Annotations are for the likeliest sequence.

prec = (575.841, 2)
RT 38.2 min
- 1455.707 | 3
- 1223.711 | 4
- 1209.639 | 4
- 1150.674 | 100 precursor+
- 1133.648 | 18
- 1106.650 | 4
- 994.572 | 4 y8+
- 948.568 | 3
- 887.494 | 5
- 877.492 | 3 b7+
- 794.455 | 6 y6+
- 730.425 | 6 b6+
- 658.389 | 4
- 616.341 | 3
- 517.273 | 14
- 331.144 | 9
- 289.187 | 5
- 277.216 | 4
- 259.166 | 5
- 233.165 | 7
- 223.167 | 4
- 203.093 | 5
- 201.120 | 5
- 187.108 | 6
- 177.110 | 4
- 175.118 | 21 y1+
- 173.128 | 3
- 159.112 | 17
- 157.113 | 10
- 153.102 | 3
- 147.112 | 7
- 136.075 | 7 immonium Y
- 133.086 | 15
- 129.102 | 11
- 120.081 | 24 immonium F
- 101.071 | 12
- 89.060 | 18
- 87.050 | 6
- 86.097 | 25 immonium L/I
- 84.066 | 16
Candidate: RTVPYLFVR (confidence 99%)
Modifications: none
Chemical formula: C55H87N15O12
Theoretical neutral mass: 1149.6659 Da
Bonds covered: 5 of 8
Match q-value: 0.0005
Protein match: Sm domain-containing protein (LOC112276367, A0A2K1IGH5)
Location: 75-83
Order not fixed by the main ion series: T2-V3, P4-L6

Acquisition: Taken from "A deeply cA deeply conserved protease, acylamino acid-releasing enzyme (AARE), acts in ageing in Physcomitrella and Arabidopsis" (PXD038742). Recorded for this sample: organism: Physcomitrella patens. Proteolysis was carried out with trypsin. Recorded on Q Exactive.